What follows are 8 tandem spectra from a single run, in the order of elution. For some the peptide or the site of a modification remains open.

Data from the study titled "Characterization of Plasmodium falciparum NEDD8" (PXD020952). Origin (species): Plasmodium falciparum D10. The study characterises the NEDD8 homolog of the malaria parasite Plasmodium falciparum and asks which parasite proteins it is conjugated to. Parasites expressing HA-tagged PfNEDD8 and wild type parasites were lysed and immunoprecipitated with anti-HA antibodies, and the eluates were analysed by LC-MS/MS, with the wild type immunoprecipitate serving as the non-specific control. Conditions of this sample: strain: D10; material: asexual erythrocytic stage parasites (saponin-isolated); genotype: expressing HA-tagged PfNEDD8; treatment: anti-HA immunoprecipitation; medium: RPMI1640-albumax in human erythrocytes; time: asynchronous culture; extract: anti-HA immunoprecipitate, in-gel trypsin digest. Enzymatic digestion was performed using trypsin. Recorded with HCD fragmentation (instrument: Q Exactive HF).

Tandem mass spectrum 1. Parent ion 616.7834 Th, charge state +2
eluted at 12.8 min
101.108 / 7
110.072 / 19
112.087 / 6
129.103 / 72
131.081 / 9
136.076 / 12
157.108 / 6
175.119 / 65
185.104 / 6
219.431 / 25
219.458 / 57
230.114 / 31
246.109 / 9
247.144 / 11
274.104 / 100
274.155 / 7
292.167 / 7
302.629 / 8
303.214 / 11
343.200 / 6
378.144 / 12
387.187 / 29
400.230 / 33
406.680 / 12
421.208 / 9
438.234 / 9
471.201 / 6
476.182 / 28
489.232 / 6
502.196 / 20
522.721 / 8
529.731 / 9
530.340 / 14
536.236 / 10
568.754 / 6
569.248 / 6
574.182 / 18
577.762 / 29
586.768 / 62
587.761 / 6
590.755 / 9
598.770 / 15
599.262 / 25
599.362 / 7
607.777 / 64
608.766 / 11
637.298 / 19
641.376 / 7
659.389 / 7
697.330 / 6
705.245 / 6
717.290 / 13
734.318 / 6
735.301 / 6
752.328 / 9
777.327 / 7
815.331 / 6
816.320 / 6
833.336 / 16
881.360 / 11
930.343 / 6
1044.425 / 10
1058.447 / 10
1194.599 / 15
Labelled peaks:
175.119: y(1)
303.214: y(2)
530.340: y(4)
659.389: y(5)
406.680: y(6)++
471.201: y(7)++
292.167: b(2)
421.208: b(3)
574.182: b(4)
816.320: b(6)
930.343: b(7)
1058.447: b(8)
529.731: b(8)++
157.108: y(1)-H2O
400.230: y(3)-NH3
641.376: y(5)-H2O
274.155: b(2)-H2O
101.108: a(1)
607.777: precursor-H2O++
112.087: imm R-NH3
136.076: imm Y
Sequence: KYEDEINKR plus a calcium ion in place of two protons (+37.947 Da), site not determined, 90%

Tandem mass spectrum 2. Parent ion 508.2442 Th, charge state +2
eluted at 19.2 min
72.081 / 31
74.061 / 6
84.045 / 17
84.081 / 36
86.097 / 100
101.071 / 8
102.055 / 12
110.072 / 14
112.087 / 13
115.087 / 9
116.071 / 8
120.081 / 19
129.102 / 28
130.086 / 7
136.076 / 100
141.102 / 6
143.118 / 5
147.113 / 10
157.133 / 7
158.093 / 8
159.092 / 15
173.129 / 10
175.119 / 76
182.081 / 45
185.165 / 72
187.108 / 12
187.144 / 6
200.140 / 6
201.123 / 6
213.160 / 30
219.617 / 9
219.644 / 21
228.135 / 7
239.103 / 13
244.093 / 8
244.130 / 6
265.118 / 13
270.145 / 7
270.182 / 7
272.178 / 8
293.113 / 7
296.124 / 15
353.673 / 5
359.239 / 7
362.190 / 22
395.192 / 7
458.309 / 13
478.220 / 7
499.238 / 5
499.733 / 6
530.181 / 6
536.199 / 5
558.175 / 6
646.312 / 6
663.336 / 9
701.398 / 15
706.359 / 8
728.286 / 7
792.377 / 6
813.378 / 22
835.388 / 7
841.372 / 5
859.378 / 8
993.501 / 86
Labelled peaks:
175.119: y(1)
359.239: y(3)
458.309: y(4)
362.190: y(6)++
293.113: b(2)
558.175: b(4)
728.286: b(6)
841.372: b(7)
158.093: y(1)-NH3
353.673: y(6)-NH3++
835.388: y(7)-NH3
265.118: a(2)
813.378: a(7)
499.238: precursor-H2O++
499.733: precursor-NH3++
72.081: imm V
84.045: imm E-H2O
86.097: imm L/I
102.055: imm E
112.087: imm R-NH3
136.076: imm Y
Sequence: YENEVALR, carrying a sodium ion in place of a proton (+21.982 Da) at an undetermined site, 90%
Protein: Keratin, type I cytoskeletal 10 (KRT10, P13645)
Species: Homo sapiens

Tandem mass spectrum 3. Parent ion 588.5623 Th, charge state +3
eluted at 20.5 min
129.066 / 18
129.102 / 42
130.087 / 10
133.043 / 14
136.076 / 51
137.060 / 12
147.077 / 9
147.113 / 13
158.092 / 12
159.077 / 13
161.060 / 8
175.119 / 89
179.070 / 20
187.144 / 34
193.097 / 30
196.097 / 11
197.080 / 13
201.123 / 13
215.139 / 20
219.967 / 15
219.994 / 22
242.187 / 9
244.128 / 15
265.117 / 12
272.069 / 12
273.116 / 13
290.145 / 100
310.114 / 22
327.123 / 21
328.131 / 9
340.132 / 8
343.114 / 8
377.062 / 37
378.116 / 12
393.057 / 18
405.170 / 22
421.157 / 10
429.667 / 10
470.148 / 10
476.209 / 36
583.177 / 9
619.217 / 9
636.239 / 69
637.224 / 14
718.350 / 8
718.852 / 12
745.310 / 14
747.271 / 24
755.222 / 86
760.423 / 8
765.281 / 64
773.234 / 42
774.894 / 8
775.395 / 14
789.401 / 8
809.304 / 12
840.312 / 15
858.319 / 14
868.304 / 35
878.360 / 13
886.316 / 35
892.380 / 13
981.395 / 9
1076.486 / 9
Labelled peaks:
175.119: y(1)
290.145: y(2)
405.170: y(3)
476.209: y(4)
636.239: y(5)
765.281: y(6)
878.360: y(7)
773.234: b(6)
886.316: b(7)
158.092: y(1)-NH3
273.116: y(2)-NH3
619.217: y(5)-NH3
310.114: y(5)-NH3++
747.271: y(6)-H2O
809.304: y(13)-NH3++
583.177: b(4)-H2O
755.222: b(6)-H2O
378.116: b(6)-H2O++
868.304: b(7)-H2O
981.395: b(8)-H2O
858.319: a(7)
470.148: internal-C[+57.0215]HGD
133.043: imm C(cam)
Sequence: EC[+71.0371]C[+57.0215]HGDLLEC[+57.0215]ADDR, 70%

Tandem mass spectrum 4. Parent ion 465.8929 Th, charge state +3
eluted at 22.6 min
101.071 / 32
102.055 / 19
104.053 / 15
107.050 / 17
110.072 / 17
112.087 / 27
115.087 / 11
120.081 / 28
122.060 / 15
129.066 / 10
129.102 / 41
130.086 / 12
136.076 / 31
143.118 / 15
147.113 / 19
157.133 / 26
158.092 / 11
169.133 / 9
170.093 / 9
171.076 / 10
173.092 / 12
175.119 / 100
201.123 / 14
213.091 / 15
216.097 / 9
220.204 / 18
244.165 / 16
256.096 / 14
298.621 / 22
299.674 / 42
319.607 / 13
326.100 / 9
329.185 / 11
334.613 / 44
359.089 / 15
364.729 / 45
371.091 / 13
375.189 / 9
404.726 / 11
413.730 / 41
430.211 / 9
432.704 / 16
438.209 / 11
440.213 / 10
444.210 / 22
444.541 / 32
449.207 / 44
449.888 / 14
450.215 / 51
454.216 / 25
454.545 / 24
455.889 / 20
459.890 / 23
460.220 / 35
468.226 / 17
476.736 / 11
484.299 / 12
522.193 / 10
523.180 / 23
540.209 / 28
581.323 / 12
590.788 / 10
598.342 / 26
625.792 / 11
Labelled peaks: no ion series assigned
Sequence: no reliable match

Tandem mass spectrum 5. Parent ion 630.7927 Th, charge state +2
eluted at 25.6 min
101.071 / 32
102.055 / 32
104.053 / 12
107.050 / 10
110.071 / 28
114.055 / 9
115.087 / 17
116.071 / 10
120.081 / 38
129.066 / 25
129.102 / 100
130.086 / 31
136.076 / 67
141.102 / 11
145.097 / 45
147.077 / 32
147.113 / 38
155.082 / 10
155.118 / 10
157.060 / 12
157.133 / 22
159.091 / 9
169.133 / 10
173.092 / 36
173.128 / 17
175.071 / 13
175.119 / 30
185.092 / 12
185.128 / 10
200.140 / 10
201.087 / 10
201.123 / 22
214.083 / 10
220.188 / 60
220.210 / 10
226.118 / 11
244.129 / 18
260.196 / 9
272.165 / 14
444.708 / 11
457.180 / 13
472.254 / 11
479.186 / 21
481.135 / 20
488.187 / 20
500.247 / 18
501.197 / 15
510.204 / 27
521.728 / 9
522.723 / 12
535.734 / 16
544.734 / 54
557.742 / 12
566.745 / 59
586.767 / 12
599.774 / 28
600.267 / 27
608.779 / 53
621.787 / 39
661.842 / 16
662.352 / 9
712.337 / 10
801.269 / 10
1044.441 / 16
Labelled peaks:
147.113: y(1)
260.196: y(2)
173.092: b(2)
244.129: b(3)
801.269: b(7)
129.102: y(1)-H2O
130.086: y(1)-NH3
155.082: b(2)-H2O
226.118: b(3)-H2O
145.097: a(2)
621.787: precursor-H2O++
102.055: imm E
120.081: imm F
Sequence: TAAENEFVTLK and a calcium ion in place of two protons (+37.947 Da), position not fixed by the fragments, 75%

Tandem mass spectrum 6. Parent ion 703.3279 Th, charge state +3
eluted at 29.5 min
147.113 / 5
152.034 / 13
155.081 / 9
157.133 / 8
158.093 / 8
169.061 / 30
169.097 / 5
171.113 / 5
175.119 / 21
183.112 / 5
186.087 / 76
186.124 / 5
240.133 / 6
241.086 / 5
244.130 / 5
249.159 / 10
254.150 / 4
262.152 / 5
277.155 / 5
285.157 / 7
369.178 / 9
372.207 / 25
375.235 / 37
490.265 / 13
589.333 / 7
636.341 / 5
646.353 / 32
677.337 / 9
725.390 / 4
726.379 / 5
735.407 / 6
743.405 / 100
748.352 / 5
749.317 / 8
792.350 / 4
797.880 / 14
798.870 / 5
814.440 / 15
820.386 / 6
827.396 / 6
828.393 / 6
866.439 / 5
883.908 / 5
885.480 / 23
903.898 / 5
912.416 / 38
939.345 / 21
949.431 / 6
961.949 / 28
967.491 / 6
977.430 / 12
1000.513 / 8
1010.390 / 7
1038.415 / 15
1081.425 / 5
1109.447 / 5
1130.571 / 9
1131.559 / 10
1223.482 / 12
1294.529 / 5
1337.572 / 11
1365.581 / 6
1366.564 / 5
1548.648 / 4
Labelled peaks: no ion series assigned
Sequence: not identified

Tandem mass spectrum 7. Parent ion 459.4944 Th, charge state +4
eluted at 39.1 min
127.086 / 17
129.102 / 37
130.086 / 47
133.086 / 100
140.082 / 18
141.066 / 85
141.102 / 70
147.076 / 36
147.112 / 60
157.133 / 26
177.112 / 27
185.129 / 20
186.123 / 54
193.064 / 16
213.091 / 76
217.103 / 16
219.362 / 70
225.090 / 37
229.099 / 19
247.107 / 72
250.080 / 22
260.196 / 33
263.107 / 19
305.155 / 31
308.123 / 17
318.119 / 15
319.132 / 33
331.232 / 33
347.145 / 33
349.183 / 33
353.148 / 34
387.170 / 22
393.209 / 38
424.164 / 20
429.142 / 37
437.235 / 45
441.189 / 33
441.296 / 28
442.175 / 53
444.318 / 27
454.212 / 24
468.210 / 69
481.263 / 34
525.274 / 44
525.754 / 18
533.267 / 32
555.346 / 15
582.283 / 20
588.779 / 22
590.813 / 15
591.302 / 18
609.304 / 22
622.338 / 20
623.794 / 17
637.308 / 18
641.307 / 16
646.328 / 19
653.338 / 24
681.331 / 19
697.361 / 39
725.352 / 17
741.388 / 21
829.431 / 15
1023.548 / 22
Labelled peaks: no ion series assigned
Sequence: no peptide assigned

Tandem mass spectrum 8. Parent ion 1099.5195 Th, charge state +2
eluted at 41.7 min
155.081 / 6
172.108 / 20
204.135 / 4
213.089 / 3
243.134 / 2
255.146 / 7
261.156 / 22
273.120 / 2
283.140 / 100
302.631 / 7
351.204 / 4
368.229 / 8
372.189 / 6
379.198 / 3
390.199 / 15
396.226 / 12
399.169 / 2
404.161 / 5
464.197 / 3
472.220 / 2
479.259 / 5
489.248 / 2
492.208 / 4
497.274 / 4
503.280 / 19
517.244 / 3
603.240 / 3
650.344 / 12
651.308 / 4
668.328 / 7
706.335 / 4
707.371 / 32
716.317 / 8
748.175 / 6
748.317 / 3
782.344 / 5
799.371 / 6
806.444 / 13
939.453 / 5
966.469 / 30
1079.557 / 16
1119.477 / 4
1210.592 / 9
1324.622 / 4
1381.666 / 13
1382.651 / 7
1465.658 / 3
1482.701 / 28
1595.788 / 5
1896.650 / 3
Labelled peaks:
204.135: y(2)
261.156: y(3)
390.199: y(4)
503.280: y(5)
650.344: y(6)
707.371: y(7)
806.444: y(8)
966.469: y(9)
1079.557: y(10)
1210.592: y(11)
1324.622: y(12)
1381.666: y(13)
1482.701: y(14)
1595.788: y(15)
492.208: b(5)
603.240: b(6)
716.317: b(7)
1119.477: b(11)
372.189: y(4)-H2O
1465.658: y(14)-NH3
799.371: b(8)-H2O
155.081: internal-PG
243.134: internal-LE
273.120: internal-TGN
379.198: internal-PGQ[-17.0265]I
404.161: internal-TGNM
464.197: internal-C[+57.0215]VGF
Sequence: SSYPGQ[-17.0265]ITGNMIC[+57.0215]VGFLEGGK, 70%